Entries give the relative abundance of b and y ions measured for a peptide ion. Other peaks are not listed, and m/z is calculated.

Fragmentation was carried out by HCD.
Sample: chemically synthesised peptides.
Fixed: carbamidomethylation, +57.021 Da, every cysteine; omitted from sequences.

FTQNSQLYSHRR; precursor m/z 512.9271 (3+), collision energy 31
175.119 12 y_1
249.123 9 b_2
278.159 1 y_4^2
359.691 3 y_5^2
416.233 6 y_6^2
480.262 5 y_7^2
523.778 17 y_8^2
580.800 47 y_9^2
644.829 100 y_10^2
695.353 80 y_11^2

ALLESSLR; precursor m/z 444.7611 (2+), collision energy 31
175.119 8 y_1
185.128 26 b_2
298.213 3 b_3
375.235 4 y_3
462.267 46 y_4
591.310 61 y_5
704.394 100 y_6
817.478 3 y_7

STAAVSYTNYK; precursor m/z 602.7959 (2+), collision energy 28
147.113 6 y_1
189.087 20 b_2
260.124 24 b_3
310.176 4 y_2
331.161 44 b_4
424.219 8 y_3
430.230 8 b_5
437.719 4 y_7^2
517.262 2 b_6
525.267 14 y_4
688.330 18 y_5
775.362 100 y_6
874.430 64 y_7
945.468 38 y_8
1016.505 39 y_9

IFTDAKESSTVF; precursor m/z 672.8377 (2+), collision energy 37
166.086 100 y_1
261.160 62 b_2
265.155 25 y_2
362.207 11 b_3
399.206 2 y_7^2
477.234 9 b_4
548.271 15 b_5
676.366 10 b_6
797.404 9 y_7
805.409 21 b_7
868.441 6 y_8
892.441 17 b_8
979.473 7 b_9
983.468 4 y_9
1080.521 7 b_10
1084.516 11 y_10
1231.584 2 y_11

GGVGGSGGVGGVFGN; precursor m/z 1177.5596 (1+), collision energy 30
133.061 18 y_1
190.082 12 y_2
214.119 36 b_3
271.140 29 b_4
328.162 34 b_5
337.151 84 y_3
415.194 61 b_6
472.215 29 b_7
529.237 45 b_8
550.262 52 y_6
628.305 100 b_9
649.330 38 y_7
685.326 16 b_10
706.352 48 y_8
742.348 52 b_11
763.373 27 y_9
841.416 59 b_12
850.405 11 y_10
907.427 12 y_11
964.448 21 y_12
988.485 30 b_13
1045.506 18 b_14

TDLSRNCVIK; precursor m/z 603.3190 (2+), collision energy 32
147.113 94 y_1
217.082 29 b_2
260.197 56 y_2
330.166 5 b_3
344.175 2 b_6^2
359.265 3 y_3
424.190 54 b_7^2
438.740 4 y_7^2
473.724 11 b_8^2
495.282 100 y_8^2
519.296 3 y_4
530.266 2 b_9^2
552.795 8 y_9^2
573.299 8 b_5
633.339 5 y_5
687.342 9 b_6
789.440 5 y_6
847.373 49 b_7
876.472 14 y_7
946.441 99 b_8
989.556 11 y_8
1059.525 67 b_9
1104.583 2 y_9

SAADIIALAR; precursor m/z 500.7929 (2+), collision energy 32
159.076 73 b_2
175.119 10 y_1
230.114 15 b_3
246.156 8 y_2
328.726 1 y_6^2
345.140 37 b_4
359.240 13 y_3
430.277 58 y_4
458.225 9 b_5
543.361 100 y_5
656.445 40 y_6
771.472 50 y_7
842.509 56 y_8
913.547 1 y_9

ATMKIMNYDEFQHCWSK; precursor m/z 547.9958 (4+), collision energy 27
147.113 8 y_1
173.092 33 b_2
234.145 8 y_2
359.160 4 y_5^2
420.224 5 y_3
432.228 4 b_4
467.196 7 y_10^3
496.724 12 y_7^2
545.312 16 b_5
561.245 22 y_8^2
580.255 11 y_4
618.759 59 y_9^2
629.284 33 y_14^3
672.964 100 y_15^3
676.352 9 b_6
700.290 45 y_10^2
706.646 56 y_16^3
717.314 17 y_5
757.312 30 y_11^2
790.395 15 b_7
822.832 30 y_12^2
845.372 5 y_6
879.374 51 y_13^2
943.422 14 y_14^2
992.441 5 y_7
1121.483 3 y_8
1236.510 3 y_9

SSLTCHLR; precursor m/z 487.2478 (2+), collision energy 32
175.071 17 b_2
175.119 20 y_1
288.155 3 b_3
288.203 12 y_2
293.150 7 y_4^2
343.674 21 y_5^2
389.203 4 b_4
400.216 24 y_6^2
425.262 20 y_3
443.732 16 y_7^2
585.293 51 y_4
686.340 100 y_5
799.424 34 y_6
886.456 5 y_7

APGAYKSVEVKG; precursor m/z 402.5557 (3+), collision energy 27
169.097 14 b_2
204.134 23 y_2
226.119 11 b_3
303.203 17 y_3
373.724 6 y_7^2
432.245 17 y_4
455.256 9 y_8^2
490.774 11 y_9^2
519.285 100 y_10^2
531.314 9 y_5
567.811 43 y_11^2
618.346 20 y_6
746.441 6 y_7

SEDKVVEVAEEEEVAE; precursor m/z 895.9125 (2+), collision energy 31
148.060 59 y_1
217.082 14 b_2
219.098 100 y_2
318.166 19 y_3
332.109 10 b_3
443.729 4 b_8^2
447.209 6 y_4
460.204 22 b_4
479.248 13 b_9^2
543.769 21 b_10^2
559.272 63 b_5
608.291 23 b_11^2
658.341 69 b_6
672.812 22 b_12^2
737.333 10 b_13^2
787.383 59 b_7
886.452 94 b_8
957.489 53 b_9
1086.531 40 b_10
1215.574 22 b_11
1344.617 22 b_12
1473.659 32 b_13
1572.728 5 b_14

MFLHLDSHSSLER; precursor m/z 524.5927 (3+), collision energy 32
175.119 15 y_1
279.116 36 b_2
304.162 3 y_2
364.688 10 y_6^2
392.200 5 b_3
408.204 32 y_7^2
417.246 6 y_3
465.717 7 y_8^2
491.234 6 b_8^2
504.278 26 y_4
522.259 31 y_9^2
529.259 7 b_4
534.750 4 b_9^2
578.266 1 b_10^2
590.789 95 y_10^2
591.310 100 y_5
642.343 3 b_5
647.331 43 y_11^2
720.865 27 y_12^2
728.369 6 y_6
757.370 13 b_6
815.401 14 y_7
844.402 5 b_7
930.428 30 y_8
1043.512 26 y_9
1180.571 2 y_10

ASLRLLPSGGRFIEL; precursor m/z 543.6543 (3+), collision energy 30
132.102 38 y_1
159.076 4 b_2
214.634 2 b_4^2
261.145 3 y_2
271.176 5 b_5^2
327.719 9 b_6^2
376.245 7 b_7^2
419.761 2 b_8^2
428.262 14 b_4
488.267 44 y_9^2
541.346 34 b_5
554.833 6 b_11^2
628.367 13 b_12^2
654.430 87 b_6
679.401 2 y_12^2
684.909 32 b_13^2
734.420 5 y_6
735.943 26 y_13^2
749.430 100 b_14^2
779.459 8 y_14^2
791.441 26 y_7
838.515 2 b_8
878.473 34 y_8
975.526 35 y_9